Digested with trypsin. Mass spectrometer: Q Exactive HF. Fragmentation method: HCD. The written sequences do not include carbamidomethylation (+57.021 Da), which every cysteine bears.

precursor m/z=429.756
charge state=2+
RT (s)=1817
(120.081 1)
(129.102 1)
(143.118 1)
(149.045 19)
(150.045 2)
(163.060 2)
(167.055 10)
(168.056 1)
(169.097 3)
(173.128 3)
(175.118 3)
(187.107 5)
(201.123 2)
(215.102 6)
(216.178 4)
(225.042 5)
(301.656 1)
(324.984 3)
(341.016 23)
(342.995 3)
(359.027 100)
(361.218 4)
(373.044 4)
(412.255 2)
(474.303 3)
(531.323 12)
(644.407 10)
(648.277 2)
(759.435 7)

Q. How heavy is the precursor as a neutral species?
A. Computed: 857.497 Da. Method: (m/z − 1.00728) × 2.

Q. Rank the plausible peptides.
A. VDLGISVR - confident

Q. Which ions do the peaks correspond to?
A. y1 (175.118); a2 (187.107); b2 (215.102); y3 (361.218); y4 (474.303); y5 (531.323); y6 (644.407); y7 (759.435)

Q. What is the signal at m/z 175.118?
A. That's y1 at m/z 175.118, in other words the last residue (R), charge 1+.